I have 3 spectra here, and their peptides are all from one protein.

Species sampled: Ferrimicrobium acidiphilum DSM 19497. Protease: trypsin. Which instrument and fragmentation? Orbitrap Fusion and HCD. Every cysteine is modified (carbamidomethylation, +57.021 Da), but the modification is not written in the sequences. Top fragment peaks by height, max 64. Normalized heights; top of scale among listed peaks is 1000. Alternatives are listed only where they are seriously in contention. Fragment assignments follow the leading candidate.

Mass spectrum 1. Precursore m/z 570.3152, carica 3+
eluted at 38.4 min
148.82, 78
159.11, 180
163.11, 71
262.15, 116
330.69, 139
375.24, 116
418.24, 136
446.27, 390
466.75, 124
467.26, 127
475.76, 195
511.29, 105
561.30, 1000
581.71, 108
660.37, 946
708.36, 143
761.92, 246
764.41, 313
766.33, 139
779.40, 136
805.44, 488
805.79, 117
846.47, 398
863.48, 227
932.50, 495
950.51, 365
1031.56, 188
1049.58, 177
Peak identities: 262.15 y2 +SR | 375.24 y3 +L | 446.27 y4 +A | 561.30 y5 +N(deam) | 660.37 y6 +V | 330.69 y6^2 | 846.47 y8 +SV | 761.92 y16^2 | 805.44 y17^2 +S | 764.41 b9 | 863.48 b10 +V | 950.51 b11 +S | 475.76 b11^2 | 1049.58 b12 +V | 932.50 b11-H2O | 466.75 b11-H2O^2 | 1031.56 b12-H2O | 159.11 a2 | 467.26 b11-H2O^2 iso1
Proposed peptide: VSGGLHGVGVSVVN(deam)ALSR
Estimated probability: 99%
Runners-up: none found

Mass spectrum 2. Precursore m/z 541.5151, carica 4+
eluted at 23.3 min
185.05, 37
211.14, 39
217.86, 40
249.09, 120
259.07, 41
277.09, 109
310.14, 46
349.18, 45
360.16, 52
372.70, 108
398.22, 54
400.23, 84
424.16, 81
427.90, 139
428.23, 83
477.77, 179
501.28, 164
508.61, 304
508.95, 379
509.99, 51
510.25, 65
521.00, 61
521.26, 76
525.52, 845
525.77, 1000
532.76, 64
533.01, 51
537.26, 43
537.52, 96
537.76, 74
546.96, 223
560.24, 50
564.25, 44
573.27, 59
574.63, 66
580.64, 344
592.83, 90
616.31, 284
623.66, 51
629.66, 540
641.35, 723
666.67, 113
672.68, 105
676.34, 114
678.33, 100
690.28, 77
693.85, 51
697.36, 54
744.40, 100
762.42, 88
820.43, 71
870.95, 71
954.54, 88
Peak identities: 400.23 y4 | 501.28 y5 +T | 616.31 y6 +D | 744.40 y7 +K | 372.70 y7^2 | 954.54 y9 +PL | 477.77 y9^2 | 641.35 y12^2 +PTE | 427.90 y12^3 | 762.42 y15^2 +GGK | 508.61 y15^3 | 546.96 y16^3 +D | 580.64 y17^3 +T | 629.66 y18^3 +F | 672.68 y19^3 +E | 277.09 b2 +M(ox)E | 424.16 b3 +F | 360.16 b3-CH4SO | 249.09 a2 | 525.52 parent-CH4SO^4 | 537.26 parent-NH3^4 | 508.95 y15^3 iso1 | 525.77 parent-CH4SO^4 iso1
Proposed peptide: M(ox)EFTDGGKPTEPLKDTGPAR
Estimated probability: 99%
Runners-up: none found

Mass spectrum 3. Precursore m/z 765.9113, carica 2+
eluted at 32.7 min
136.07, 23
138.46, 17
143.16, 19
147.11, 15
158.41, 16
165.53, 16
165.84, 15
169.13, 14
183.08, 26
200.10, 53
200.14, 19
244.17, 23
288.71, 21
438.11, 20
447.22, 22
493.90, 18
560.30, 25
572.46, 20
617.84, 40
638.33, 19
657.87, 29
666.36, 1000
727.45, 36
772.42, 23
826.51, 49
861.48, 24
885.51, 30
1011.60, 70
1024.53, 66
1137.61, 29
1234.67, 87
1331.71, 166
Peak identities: 147.11 y1 +K | 447.22 y4 +GNE | 560.30 y5 +I | 1024.53 y9 | 1137.61 y10 +L | 1234.67 y11 +P | 617.84 y11^2 | 1331.71 y12 +P | 666.36 y12^2 | 200.10 b2 +AQ | 183.08 b2-NH3 | 136.07 Y immonium
Proposed peptide: AQPPLYSTLIGNEK
Estimated probability: 99%
Runners-up: none found

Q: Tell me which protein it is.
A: DNA topoisomerase (ATP-hydrolyzing) (gyrBR, A0A0D8FW09).

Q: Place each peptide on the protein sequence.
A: VSGGLHGVGVSVVNALSR (115-132), MEFTDGGKPTEPLKDTGPAR (147-166), AQPPLYSTLIGNEK (538-551).

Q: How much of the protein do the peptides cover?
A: Of the 642 residues in the protein, the peptides cover 52, or 8%.